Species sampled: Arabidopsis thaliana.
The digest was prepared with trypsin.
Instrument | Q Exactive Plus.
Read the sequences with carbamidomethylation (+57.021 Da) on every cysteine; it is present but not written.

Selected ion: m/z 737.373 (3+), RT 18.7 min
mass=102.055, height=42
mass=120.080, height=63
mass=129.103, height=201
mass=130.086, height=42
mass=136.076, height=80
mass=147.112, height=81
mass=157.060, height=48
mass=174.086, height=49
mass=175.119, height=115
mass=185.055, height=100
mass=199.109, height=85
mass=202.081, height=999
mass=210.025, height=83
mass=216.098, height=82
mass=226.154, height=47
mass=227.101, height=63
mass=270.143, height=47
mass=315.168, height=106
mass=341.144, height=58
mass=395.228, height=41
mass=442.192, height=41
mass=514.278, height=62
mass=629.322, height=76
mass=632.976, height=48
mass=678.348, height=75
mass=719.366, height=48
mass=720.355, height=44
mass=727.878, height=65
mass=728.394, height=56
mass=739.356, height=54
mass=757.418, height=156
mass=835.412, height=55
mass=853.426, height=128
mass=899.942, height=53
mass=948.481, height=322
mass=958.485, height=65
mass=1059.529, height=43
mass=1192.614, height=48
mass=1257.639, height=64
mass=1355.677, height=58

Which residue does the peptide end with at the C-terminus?
R, that is, arginine.

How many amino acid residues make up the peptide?
20 amino acid residues.

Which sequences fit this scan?
SNLPENTVYGGPKPQNPNQR (prob. 99%)

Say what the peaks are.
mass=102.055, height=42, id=imm E
mass=120.080, height=63, id=none
mass=129.103, height=201, id=none
mass=130.086, height=42, id=none
mass=136.076, height=80, id=imm Y
mass=147.112, height=81, id=none
mass=157.060, height=48, id=none
mass=174.086, height=49, id=a2
mass=175.119, height=115, id=y1
mass=185.055, height=100, id=b2-NH3
mass=199.109, height=85, id=int(PE-CO)
mass=202.081, height=999, id=b2
mass=210.025, height=83, id=none
mass=216.098, height=82, id=int(NT)
mass=226.154, height=47, id=int(PK)
mass=227.101, height=63, id=int(PE)
mass=270.143, height=47, id=none
mass=315.168, height=106, id=b3
mass=341.144, height=58, id=int(PEN)
mass=395.228, height=41, id=none
mass=442.192, height=41, id=int(PENT)
mass=514.278, height=62, id=y4
mass=629.322, height=76, id=none
mass=632.976, height=48, id=none
mass=678.348, height=75, id=y12^2
mass=719.366, height=48, id=b14-NH3^2
mass=720.355, height=44, id=none
mass=727.878, height=65, id=b14^2
mass=728.394, height=56, id=none
mass=739.356, height=54, id=y6-NH3
mass=757.418, height=156, id=none
mass=835.412, height=55, id=y15^2
mass=853.426, height=128, id=y7
mass=899.942, height=53, id=y16^2
mass=948.481, height=322, id=y17^2
mass=958.485, height=65, id=none
mass=1059.529, height=43, id=none
mass=1192.614, height=48, id=y11
mass=1257.639, height=64, id=none
mass=1355.677, height=58, id=y12

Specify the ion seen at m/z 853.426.
m/z 853.426 corresponds to y7, i.e. the last 7 residues (PQNPNQR), charge 1+.

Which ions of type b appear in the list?
b2, b3 and b14.